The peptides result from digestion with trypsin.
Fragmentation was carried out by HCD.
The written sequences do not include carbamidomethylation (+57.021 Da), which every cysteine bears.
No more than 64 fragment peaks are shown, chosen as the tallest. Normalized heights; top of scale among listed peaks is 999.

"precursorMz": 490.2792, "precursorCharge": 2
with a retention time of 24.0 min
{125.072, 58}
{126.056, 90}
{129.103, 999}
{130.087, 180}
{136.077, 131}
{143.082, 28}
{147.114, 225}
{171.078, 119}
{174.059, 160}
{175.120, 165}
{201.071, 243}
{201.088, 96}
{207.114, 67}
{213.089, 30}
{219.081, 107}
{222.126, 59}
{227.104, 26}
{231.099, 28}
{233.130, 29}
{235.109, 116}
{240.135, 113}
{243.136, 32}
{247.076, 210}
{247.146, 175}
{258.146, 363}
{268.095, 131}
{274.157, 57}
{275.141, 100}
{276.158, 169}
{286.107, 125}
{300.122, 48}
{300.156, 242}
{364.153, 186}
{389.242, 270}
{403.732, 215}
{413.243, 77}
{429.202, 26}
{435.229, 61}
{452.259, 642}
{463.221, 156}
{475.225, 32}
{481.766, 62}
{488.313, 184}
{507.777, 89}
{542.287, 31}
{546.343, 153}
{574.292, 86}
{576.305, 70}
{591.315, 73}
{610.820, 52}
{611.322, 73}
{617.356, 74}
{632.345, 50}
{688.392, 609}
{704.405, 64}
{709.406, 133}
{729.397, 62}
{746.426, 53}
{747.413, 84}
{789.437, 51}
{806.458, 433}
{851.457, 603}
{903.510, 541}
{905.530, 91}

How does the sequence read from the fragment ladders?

For precursor m/z 490.2792 and charge 2+: neutral mass 978.544 Da.

Starting from water plus a proton (19.018), the y series reads from the C-terminus:
y1 147.114: +128.096 = K
y2 276.158: +129.044 = E
y3 389.242: +113.084 = L/I
y4 488.313: +99.071 = V
y5 617.356: +129.043 = E
y6 688.392: +71.036 = A
y7 851.457: +163.065 = Y
Delta mass, final y ion to intact peptide (MH+): 128.09 = K

Take a proton (1.007) as the start and read the b series from the N-terminus:
b ion 591.315: +590.308 = a gap that this step does not resolve
b ion 704.405: +113.090 = L/I
MH+ less water exceeds the last b ion by 257.14, corresponding to tentatively A + W, or E + K, or R + T, order unknown

Matched to KYAEVIEK, 978.539 Da calc. The ladders do not distinguish L from I.

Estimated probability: 99%
Assigned peaks: 129.103 [y1-H2O]; 130.087 [y1-NH3]; 136.077 [imm. Y]; 147.114 [y1]; 258.146 [y2-H2O]; 274.157 [b2-H2O]; 275.141 [b2-NH3]; 276.158 [y2]; 300.156 [internal AEV]; 364.153 [internal YAE]; 389.242 [y3]; 413.243 [internal AEVI]; 463.221 [internal YAEV]; 475.225 [b4-NH3]; 481.766 [precursor-NH3^2]; 488.313 [y4]; 574.292 [b5-NH3]; 591.315 [b5]; 617.356 [y5]; 688.392 [y6]; 704.405 [b6]; 851.457 [y7]